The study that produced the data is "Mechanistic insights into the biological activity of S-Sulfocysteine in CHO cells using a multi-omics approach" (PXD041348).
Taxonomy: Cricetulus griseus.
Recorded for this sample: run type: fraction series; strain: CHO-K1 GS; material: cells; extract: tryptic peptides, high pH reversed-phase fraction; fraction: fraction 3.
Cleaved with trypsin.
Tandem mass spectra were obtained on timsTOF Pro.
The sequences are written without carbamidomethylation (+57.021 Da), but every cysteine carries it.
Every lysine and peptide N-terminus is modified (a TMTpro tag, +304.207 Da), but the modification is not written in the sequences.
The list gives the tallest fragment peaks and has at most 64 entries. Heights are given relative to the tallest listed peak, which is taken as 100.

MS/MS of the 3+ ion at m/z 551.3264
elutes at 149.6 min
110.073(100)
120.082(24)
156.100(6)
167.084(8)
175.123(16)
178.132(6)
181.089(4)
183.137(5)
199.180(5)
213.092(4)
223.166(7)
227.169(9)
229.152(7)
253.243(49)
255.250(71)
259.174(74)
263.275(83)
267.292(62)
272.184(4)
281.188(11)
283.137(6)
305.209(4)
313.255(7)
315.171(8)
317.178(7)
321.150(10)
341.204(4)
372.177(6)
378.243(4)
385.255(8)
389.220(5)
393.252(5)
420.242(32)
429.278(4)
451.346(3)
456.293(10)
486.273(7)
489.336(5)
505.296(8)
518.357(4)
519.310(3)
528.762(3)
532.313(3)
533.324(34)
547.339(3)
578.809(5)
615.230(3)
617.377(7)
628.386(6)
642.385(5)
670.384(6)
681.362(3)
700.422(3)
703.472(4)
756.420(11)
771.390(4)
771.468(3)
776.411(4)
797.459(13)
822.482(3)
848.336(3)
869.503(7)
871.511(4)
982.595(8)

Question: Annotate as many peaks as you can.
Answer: 385.255 is y3 | 756.420 is y6 | 869.503 is y7 | 982.595 is y8 | 420.242 is b1 | 533.324 is b2 | 670.384 is b3 | 642.385 is a3 | 372.177 is int(LEE) | 110.073 is imm(H)

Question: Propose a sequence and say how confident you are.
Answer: DLHLLEEIIPR
Match confidence: almost certain, 98%

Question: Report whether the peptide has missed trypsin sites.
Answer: Zero.

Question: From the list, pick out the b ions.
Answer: b1, b2 and b3.

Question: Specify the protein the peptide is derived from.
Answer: Utrophin (Utrn, A0A8C2MXZ2), residues 1007 to 1017; it is shared, with other genes numbering 1.